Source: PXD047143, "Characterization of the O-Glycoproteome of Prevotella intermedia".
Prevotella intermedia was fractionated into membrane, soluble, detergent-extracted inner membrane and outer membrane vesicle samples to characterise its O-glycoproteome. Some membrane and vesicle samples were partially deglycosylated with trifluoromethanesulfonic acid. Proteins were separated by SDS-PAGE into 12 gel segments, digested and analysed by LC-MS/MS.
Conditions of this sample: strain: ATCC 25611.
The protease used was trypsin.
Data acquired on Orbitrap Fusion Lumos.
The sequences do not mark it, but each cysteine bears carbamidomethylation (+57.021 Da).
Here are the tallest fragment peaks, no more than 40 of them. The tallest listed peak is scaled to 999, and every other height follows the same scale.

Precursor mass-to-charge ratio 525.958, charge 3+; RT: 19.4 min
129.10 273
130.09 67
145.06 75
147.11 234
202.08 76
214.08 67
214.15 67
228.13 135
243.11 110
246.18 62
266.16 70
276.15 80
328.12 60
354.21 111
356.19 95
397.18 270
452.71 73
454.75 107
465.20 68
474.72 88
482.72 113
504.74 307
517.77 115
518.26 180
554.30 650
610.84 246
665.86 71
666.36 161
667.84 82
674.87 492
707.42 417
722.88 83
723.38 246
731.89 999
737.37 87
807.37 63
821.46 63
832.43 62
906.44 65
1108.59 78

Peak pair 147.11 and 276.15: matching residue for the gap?
Difference 129.04, in line with glutamate (E) (residue mass 129.04).

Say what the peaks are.
147.11 y1; 276.15 y2; 554.30 y9++; 610.84 y10++; 674.87 y11++; 731.89 y12++; 228.13 b2; 356.19 b3; 129.10 y1-H2O; 130.09 y1-NH3; 665.86 y11-H2O++; 666.36 y11-NH3++; 722.88 y12-H2O++; 723.38 y12-NH3++; 243.11 int NQ; 266.16 int KH

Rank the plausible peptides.
1) INQIPRPSKHEEK [99%]
Likely interfering peptide: GSSNPHNLVK (2+), giving 145.06 b2; 246.18 y2; 707.42 y6; 807.37 b8; 821.46 y7; 906.44 b9